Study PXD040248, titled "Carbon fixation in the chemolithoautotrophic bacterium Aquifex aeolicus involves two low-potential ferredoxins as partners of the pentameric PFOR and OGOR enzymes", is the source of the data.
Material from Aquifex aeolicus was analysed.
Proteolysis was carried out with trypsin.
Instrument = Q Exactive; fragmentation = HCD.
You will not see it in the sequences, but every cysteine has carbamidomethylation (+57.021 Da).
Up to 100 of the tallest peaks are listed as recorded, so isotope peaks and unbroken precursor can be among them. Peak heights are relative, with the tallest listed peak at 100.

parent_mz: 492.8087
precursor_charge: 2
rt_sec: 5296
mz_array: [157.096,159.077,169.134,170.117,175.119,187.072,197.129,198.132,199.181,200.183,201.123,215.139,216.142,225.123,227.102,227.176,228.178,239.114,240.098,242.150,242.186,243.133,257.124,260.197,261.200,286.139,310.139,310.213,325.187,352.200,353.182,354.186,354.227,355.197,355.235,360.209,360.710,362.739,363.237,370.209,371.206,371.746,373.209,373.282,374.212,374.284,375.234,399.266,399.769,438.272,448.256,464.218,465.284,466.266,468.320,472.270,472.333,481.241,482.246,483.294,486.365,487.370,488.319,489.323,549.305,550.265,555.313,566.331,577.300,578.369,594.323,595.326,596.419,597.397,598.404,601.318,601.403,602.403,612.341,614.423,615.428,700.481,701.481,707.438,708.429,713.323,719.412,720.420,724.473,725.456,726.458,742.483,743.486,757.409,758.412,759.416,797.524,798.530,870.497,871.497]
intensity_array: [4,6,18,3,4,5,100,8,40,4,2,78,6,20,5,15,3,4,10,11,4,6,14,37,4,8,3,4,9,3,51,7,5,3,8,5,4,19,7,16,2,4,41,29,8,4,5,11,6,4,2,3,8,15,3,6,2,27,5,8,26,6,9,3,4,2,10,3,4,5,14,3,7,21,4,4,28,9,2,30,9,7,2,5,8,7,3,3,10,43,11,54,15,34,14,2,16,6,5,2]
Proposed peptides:
* EIQQLLIK: 0.99
Mods: none
Precursor mass error: +1.3 ppm
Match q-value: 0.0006
From protein: Ribonucleoside-diphosphate reductase subunit alpha (nrdA, O66503)
Protein positions: 54-61
Species: Aquifex aeolicus
Observed mass: 983.603 Da
Residues the ladder does not order: E1-I2, I7-K8
Matched peaks: a2 = 215.139 | y6 = 742.483 | b3-H2O = 353.182 | y6-NH3 = 725.456 | y2 = 260.197 | y5 = 614.423 | y3 = 373.282 | b4-H2O = 481.241 | y4 = 486.365 | y5-NH3 = 597.397 | b2-H2O = 225.123 | int. IQQ = 370.209 | y6 M+1 = 743.486 | b5-H2O = 594.323 | int. QQ = 257.124 | y6-NH3 M+1 = 726.458 | int. IQ = 242.150 | y5 M+1 = 615.428 | int. QLL = 355.235 | int. IQQL = 483.294 | b3-H2O M+1 = 354.186 | b2 = 243.133 | a2 M+1 = 216.142 | y4 M+1 = 487.370 | b4-H2O M+1 = 482.246 | y5-NH3 M+1 = 598.404 | y2-H2O = 242.186 | y3 M+1 = 374.284 | y2 M+1 = 261.200 | y6^2+ = 371.746 | b5-H2O M+1 = 595.326 | int. QLLI = 468.320 | b5 = 612.341
Likely also present: LLGVEVPEK, charge 2, m/z 492.29; its peaks: b2 = 227.176 | y3 = 373.209 | y5 = 601.318 | b7 = 708.429 | y7 = 757.409 | y8 = 870.497